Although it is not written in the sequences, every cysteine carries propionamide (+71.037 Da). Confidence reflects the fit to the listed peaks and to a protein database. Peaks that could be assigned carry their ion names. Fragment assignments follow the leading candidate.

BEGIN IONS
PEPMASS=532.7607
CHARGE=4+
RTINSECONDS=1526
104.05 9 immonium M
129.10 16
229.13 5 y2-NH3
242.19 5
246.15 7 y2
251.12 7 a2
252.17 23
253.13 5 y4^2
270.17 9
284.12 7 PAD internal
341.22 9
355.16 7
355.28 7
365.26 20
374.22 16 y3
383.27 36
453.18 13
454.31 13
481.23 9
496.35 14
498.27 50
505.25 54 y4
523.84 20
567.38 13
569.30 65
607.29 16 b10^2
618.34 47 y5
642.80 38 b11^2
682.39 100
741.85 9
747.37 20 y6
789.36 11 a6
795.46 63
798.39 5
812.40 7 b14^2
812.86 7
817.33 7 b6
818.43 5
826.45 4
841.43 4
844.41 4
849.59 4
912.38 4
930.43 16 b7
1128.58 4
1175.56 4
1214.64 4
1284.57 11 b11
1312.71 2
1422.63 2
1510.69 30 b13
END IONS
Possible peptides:
- FMHTYHLPADAPELMQAR: 99%
Chemical formula: C95H142N26O26S2
Calculated mass: 2127.0030 Da
Matched intensity: 36%
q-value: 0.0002
Protein match: Nebulin (NEB, A0A8C4F3W3)
Organism: Dicentrarchus labrax
Precursor neutral mass: 2127.014 Da

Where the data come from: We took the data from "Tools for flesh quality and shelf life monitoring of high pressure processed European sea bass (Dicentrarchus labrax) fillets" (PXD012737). The sample is from Dicentrarchus labrax. Experimental condition: run type: pooled QC. The protein sample was treated with trypsin for digestion. Data acquired on TripleTOF 5600.